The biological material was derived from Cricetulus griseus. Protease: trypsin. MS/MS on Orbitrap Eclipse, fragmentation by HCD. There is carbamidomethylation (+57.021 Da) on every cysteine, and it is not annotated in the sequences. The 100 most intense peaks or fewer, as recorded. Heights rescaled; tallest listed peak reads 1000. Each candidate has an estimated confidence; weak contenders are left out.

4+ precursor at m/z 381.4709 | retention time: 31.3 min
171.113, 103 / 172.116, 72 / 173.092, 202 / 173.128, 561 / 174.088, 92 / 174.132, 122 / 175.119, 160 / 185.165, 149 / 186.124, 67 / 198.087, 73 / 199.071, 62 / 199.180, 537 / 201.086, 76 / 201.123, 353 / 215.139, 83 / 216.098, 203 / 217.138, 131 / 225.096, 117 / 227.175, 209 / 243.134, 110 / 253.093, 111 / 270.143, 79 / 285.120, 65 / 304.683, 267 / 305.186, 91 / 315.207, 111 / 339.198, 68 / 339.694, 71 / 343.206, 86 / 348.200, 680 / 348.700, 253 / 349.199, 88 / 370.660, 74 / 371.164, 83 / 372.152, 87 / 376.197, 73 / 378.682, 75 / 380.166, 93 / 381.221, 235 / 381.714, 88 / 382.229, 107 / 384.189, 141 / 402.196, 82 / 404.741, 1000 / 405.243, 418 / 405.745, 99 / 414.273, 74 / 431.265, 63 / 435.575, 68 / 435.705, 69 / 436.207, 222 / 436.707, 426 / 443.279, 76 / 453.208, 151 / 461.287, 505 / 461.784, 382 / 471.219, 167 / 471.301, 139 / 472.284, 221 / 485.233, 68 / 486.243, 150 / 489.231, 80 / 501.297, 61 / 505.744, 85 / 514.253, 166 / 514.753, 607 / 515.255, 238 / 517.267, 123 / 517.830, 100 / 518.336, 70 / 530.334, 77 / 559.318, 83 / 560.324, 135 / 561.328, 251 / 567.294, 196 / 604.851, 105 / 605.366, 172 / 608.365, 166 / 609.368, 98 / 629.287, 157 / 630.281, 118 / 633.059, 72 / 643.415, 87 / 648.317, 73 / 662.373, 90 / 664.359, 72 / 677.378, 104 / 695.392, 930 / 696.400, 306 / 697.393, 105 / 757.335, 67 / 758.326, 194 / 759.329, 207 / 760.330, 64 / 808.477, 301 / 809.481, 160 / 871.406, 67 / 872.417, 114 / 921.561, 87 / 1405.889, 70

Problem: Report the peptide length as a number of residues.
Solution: Residues: 14.

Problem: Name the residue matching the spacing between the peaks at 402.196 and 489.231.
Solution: Spacing 87.035 -> serine (S), residue mass 87.032.

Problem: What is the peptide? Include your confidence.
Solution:
#1 VTNSSIIISHRPAK	confident, 99%

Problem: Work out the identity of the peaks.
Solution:
| m/z | ion |
|---|---|
| 173.128 | a2 |
| 174.132 | a2 M+1 |
| 198.087 | int. TN-H2O |
| 199.180 | int. II-CO |
| 201.123 | b2 |
| 216.098 | int. TN |
| 225.096 | int. SH |
| 227.175 | int. II |
| 304.683 | y5 2+ |
| 305.186 | y5 2+ M+1 |
| 315.207 | y3 |
| 339.198 | y6-H2O 2+ |
| 339.694 | y6-NH3 2+ |
| 348.200 | y6 2+ |
| 348.700 | y6 2+ M+1 |
| 349.199 | y6 2+ M+2 |
| 384.189 | b4-H2O |
| 402.196 | b4 |
| 404.741 | y7 2+ |
| 405.243 | y7 2+ M+1 |
| 405.745 | y7 2+ M+2 |
| 461.287 | y8 2+ |
| 471.219 | b5-H2O |
| 471.301 | y4 |
| 489.231 | b5 |
| 517.830 | y9 2+ |
| 518.336 | y9 2+ M+1 |
| 604.851 | b11 2+ |
| 608.365 | y5 |
| 609.368 | y5 M+1 |
| 677.378 | y6-H2O |
| 695.392 | y6 |
| 696.400 | y6 M+1 |
| 697.393 | b7-H2O |
| 808.477 | y7 |
| 809.481 | y7 M+1 |
| 921.561 | y8 |